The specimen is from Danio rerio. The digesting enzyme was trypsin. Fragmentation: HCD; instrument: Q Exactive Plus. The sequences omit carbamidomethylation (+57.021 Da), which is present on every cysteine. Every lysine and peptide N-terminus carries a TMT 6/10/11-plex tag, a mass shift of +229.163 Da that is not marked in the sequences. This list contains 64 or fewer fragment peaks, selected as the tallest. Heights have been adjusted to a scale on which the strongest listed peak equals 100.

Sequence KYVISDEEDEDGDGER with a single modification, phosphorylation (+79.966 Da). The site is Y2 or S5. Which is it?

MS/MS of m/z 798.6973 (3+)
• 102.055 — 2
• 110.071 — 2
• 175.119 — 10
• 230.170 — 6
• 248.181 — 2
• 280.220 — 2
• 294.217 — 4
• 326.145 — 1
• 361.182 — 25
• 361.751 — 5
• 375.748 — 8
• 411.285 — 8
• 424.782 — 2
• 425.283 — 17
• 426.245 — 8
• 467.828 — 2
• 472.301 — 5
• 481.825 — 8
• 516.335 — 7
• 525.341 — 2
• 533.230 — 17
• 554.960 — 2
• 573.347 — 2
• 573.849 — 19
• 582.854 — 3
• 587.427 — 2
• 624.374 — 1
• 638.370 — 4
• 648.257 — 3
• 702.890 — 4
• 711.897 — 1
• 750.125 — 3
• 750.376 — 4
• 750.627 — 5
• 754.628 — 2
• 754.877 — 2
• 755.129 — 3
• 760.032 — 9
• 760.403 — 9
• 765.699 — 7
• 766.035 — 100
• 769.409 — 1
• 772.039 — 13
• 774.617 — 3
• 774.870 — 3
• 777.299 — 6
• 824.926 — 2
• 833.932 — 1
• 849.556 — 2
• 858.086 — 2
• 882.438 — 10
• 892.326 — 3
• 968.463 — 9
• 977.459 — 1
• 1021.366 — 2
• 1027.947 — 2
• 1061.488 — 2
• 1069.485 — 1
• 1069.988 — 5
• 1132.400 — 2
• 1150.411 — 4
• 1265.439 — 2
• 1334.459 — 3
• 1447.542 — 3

There is a fit between b(2)++ at 375.748, b(3)++ at 425.283 and b(4)++ at 481.825 and S5, and none between b(2)++ at 375.748, b(3)++ at 425.283 and b(4)++ at 481.825 and Y2. Answer: S5 (KYVIS(+79.97)DEEDEDGDGER).

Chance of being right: 99%
Labelled peaks: 175.119: y(1), 361.182: y(3), 533.230: y(5), 648.257: y(6), 777.299: y(7), 892.326: y(8), 1021.366: y(9), 1150.411: y(10), 1265.439: y(11), 587.427: b(1), 294.217: b(1)++, 375.748: b(2)++, 849.556: b(3), 425.283: b(3)++, 481.825: b(4)++, 1132.400: y(10)-H2O, 1334.459: y(12)-H3PO4, 1447.542: y(13)-H3PO4, 516.335: b(5)-H3PO4++, 573.849: b(6)-H3PO4++, 638.370: b(7)-H3PO4++, 702.890: b(8)-H3PO4++, 760.403: b(9)-H3PO4++, 824.926: b(10)-H3PO4++, 882.438: b(11)-H3PO4++, 968.463: b(13)-H3PO4++, 1061.488: b(15)-H3PO4++, 766.035: precursor-H3PO4+++, 102.055: immonium E, 230.170: intact tag